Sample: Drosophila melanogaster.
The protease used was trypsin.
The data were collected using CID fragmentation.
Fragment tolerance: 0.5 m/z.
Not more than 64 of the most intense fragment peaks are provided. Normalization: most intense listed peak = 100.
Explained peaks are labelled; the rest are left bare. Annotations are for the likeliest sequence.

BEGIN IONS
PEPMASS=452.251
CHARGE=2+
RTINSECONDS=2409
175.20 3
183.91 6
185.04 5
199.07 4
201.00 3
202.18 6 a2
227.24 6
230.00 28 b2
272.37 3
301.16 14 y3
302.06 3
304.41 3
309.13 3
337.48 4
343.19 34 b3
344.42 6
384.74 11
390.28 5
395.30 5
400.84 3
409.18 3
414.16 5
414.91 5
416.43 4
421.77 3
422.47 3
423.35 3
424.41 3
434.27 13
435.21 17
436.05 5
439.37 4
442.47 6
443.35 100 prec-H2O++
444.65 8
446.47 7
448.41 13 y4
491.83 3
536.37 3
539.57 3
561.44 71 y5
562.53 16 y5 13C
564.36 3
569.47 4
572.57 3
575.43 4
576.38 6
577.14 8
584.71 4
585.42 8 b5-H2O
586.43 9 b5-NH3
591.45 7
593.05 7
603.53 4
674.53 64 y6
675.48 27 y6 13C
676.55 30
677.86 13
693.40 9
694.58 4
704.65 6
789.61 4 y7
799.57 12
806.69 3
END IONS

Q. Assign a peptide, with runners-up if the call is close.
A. NDIIFGPK - firm

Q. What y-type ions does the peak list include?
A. y3, y4, y5, y6 and y7.

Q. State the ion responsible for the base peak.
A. The m/z 443.35 peak is prec-H2O++, meaning the whole peptide after loss of water.

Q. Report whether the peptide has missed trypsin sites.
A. No.

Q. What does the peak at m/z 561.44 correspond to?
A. For m/z 561.44, the assignment is y5: the last 5 residues (IFGPK), charge 1+.